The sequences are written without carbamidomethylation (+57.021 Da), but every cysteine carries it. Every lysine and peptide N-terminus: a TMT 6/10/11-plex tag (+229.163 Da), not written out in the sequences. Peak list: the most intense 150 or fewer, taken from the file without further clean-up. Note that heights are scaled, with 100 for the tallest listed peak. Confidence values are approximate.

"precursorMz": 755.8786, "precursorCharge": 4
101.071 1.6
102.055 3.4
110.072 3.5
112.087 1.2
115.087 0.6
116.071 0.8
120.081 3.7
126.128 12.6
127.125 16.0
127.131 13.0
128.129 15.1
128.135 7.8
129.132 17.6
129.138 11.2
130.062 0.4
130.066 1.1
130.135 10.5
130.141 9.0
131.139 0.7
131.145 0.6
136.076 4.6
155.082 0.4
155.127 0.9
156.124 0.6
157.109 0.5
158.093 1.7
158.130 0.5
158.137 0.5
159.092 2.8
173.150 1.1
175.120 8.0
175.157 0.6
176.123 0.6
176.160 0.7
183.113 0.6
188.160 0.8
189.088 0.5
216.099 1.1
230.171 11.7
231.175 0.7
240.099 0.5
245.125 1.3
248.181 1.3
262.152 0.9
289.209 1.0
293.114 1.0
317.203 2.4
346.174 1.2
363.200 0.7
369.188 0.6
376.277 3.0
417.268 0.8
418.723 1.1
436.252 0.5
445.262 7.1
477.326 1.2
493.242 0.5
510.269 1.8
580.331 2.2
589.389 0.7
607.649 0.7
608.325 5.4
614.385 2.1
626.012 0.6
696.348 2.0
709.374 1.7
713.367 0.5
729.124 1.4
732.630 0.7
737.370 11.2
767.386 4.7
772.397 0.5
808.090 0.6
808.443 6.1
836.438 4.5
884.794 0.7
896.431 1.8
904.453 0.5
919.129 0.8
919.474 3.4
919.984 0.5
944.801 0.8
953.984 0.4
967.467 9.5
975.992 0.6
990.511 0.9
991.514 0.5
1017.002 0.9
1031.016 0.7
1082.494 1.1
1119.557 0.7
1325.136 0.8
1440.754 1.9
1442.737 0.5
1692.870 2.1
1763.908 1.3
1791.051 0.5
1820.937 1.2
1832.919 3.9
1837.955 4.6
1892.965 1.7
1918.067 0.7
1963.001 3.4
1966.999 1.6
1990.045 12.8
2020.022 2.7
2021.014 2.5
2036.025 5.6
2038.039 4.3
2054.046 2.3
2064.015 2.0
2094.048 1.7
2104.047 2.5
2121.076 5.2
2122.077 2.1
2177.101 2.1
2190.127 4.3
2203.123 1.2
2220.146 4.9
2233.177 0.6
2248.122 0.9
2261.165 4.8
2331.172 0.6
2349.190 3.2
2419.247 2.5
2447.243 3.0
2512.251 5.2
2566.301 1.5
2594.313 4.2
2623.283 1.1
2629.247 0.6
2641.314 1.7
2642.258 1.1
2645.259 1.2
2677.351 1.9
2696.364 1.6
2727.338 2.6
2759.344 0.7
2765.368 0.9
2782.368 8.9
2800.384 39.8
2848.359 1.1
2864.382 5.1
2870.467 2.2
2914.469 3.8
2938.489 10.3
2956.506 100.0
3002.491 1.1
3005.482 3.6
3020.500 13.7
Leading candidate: SQYEVM[Oxidation]AEQNRKDAEAWFTSR (0.99)
Mods: oxidation on M6
Molecular formula: C125[13C]8H204N34[15N]2O42S
Calculated mass: 3019.4864 Da
Mass error: -0.4 ppm
Matched intensity: 55%
From protein: Keratin, type I cytoskeletal 19 (KRT19, P08727)
Organism: Homo sapiens
Residues whose order the peaks leave open: Q9-K12
Ions assigned: [(175.120, "y(1)"), (262.152, "y(2)"), (363.200, "y(3)"), (510.269, "y(4)"), (696.348, "y(5)"), (767.386, "y(6)"), (896.431, "y(7)"), (967.467, "y(8)"), (1082.494, "y(9)"), (1837.955, "y(13)"), (919.474, "y(13) 2+"), (1966.999, "y(14)"), (2038.039, "y(15)"), (317.203, "b(1)"), (445.262, "b(2)"), (608.325, "b(3)"), (737.370, "b(4)"), (836.438, "b(5)"), (2054.046, "b(13)"), (2759.344, "b(19)"), (157.109, "y(1)-H2O"), (158.093, "y(1)-NH3"), (245.125, "y(2)-NH3"), (346.174, "y(3)-NH3"), (493.242, "y(4)-NH3"), (1692.870, "y(12)-NH3"), (1820.937, "y(13)-NH3"), (2020.022, "y(15)-H2O"), (2121.076, "y(16)-CH4SO"), (2220.146, "y(17)-CH4SO"), (2349.190, "y(18)-CH4SO"), (2512.251, "y(19)-CH4SO"), (990.511, "b(7)-CH4SO"), (1119.557, "b(8)-CH4SO"), (1990.045, "b(13)-CH4SO"), (2036.025, "b(13)-H2O"), (2190.127, "b(15)-CH4SO"), (2261.165, "b(16)-CH4SO"), (2447.243, "b(17)-CH4SO"), (2594.313, "b(18)-CH4SO"), (289.209, "a(1)"), (417.268, "a(2)"), (580.331, "a(3)"), (709.374, "a(4)"), (808.443, "a(5)"), (3020.500, "p"), (101.071, "immonium Q"), (102.055, "immonium E"), (112.087, "immonium R-NH3"), (120.081, "immonium F"), (136.076, "immonium Y"), (159.092, "immonium W"), (230.171, "whole tag"), (126.128, "tag reporter"), (127.125, "tag reporter"), (127.131, "tag reporter"), (128.129, "tag reporter"), (128.135, "tag reporter"), (129.132, "tag reporter"), (129.138, "tag reporter"), (130.135, "tag reporter"), (130.141, "tag reporter"), (131.139, "tag reporter"), (131.145, "tag reporter"), (176.123, "y(1) M+1"), (231.175, "whole tag M+1"), (991.514, "b(7)-CH4SO M+1"), (2021.014, "y(15)-H2O M+1"), (2122.077, "y(16)-CH4SO M+1")]

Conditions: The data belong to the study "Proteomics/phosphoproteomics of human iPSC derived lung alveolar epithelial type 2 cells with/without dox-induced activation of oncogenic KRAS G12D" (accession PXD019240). The material is from Homo sapiens. Sample conditions: strain: iPSC line with NKX2-1 GFP and SFTPC tdTomato reporters; material: iPSC-derived alveolar epithelial type 2 cells; genotype: doxycycline-inducible KRAS G12D in AAVS1; extract: whole proteome; tmt mix: doxycycline vs vehicle. Enzymatic digestion was performed using trypsin. The measurements were made on Q Exactive HF-X. Charge deconvolution was applied to those fragments whose charge was readable.